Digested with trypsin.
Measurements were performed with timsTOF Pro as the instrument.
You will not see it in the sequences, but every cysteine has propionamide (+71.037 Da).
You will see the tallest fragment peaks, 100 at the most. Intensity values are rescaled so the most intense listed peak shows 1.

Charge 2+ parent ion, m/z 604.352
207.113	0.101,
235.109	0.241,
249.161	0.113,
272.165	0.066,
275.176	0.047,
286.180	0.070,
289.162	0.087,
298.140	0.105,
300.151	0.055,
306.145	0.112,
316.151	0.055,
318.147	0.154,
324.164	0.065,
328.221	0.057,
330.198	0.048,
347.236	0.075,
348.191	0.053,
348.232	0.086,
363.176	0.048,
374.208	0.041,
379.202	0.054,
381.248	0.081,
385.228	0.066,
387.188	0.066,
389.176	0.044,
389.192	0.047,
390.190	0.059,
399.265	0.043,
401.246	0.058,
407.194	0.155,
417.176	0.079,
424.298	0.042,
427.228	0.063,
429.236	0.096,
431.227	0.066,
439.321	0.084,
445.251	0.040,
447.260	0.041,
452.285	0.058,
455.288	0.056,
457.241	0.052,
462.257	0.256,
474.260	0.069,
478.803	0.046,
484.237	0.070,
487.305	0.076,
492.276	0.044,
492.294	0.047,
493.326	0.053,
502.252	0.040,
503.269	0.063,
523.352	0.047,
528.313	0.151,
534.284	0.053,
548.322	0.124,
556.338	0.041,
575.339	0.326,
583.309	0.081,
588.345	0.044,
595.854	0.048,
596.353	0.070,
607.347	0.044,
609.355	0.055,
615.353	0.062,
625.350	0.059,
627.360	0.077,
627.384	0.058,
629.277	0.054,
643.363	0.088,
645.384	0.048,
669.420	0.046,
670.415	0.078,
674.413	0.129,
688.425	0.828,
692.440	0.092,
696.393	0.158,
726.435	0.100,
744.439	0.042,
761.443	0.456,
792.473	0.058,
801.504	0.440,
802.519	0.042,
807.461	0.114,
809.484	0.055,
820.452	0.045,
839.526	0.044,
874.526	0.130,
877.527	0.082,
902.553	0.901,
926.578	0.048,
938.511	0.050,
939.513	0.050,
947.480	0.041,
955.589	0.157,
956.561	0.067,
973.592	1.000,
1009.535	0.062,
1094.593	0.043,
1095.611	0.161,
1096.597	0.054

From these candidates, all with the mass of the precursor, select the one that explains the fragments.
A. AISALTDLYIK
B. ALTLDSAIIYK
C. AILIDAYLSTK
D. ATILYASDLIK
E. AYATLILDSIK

E = AYATLILDSIK. Count the b and y ions that match: 1 for A, 2 for B, 0 for C, 3 for D and 11 for E.

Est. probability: 99%
Annotation: [(347.236, "y3 +SIK"), (462.257, "y4 +D"), (575.339, "y5 +L"), (688.425, "y6 +I"), (801.504, "y7 +L"), (902.553, "y8 +T"), (973.592, "y9 +A"), (487.305, "y9++"), (235.109, "b2 +AY"), (306.145, "b3 +A"), (407.194, "b4 +T"), (330.198, "y3-NH3"), (670.415, "y6-H2O"), (955.589, "y9-H2O"), (956.561, "y9-NH3"), (389.176, "b4-H2O"), (615.353, "b6-H2O"), (207.113, "a2"), (298.140, "LDS-H2O internal"), (316.151, "LDS internal"), (328.221, "TLI internal"), (429.236, "ILDS internal"), (455.288, "LILD internal")]